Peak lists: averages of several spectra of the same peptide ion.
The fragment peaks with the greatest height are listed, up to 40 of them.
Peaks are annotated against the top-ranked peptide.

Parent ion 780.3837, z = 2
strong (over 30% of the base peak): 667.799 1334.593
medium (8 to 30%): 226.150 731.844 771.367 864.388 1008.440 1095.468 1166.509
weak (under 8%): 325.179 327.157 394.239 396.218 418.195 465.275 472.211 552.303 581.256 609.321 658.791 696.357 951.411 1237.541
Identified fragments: 418.195 is y4; 581.256 is y5 +Y; 864.388 is y7 +PW; 951.411 is y8 +S; 1008.440 is y9 +G; 1095.468 is y10 +S; 1166.509 is y11 +A; 1237.541 is y12 +A; 1334.593 is y13 +P; 667.799 is y13 2+; 731.844 is y14 2+ +K; 226.150 is b2 +PK; 394.239 is b4 +PA; 465.275 is b5 +A; 552.303 is b6 +S; 609.321 is b7 +G; 696.357 is b8 +S; 658.791 is y13-H2O 2+; 771.367 is prec-H2O 2+; 327.157 is int. PAAS
Top hit: PKPAASGSPWYGADR (prob. 99%)
PTMs: none
Matched intensity: 96%

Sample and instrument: The sample was sourced from Zea mays. MS2 fragmentation method: CID.